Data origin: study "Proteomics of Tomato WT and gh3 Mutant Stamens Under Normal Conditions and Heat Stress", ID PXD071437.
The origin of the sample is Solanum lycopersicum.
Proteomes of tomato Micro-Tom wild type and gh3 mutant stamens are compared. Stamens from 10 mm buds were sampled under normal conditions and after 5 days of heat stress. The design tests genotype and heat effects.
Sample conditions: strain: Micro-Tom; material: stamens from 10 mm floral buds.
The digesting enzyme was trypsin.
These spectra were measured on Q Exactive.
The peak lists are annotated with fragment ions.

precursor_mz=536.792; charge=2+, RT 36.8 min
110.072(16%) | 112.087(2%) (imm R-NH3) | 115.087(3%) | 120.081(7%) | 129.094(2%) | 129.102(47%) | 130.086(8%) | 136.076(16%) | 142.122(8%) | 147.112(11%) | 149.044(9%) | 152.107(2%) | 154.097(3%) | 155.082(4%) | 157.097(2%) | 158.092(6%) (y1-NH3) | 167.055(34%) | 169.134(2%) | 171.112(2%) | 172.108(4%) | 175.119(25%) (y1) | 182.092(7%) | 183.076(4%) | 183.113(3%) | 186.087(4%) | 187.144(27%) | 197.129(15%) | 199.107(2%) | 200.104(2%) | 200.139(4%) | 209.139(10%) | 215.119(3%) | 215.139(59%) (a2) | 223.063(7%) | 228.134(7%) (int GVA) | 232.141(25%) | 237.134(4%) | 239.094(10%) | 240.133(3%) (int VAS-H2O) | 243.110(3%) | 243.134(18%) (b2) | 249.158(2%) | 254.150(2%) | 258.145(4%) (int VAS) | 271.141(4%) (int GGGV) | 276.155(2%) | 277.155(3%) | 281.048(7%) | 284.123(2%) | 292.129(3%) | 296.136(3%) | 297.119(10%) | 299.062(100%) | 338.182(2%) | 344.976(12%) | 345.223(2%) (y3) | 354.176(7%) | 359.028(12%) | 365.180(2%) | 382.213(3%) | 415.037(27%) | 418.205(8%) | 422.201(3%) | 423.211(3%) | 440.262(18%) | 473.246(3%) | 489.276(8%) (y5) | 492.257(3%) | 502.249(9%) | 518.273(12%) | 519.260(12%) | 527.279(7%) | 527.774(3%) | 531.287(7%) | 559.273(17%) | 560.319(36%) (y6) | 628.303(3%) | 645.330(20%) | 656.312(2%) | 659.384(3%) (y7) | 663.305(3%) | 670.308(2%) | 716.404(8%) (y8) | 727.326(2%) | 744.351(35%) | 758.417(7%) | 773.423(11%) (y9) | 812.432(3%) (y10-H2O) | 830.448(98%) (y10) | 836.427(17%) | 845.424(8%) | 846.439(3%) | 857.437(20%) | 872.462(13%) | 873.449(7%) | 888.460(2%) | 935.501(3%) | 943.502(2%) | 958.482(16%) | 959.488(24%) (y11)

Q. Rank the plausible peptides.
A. LEGGGVASGGLR
Conf.: near certain, 99%
Close rivals: nothing close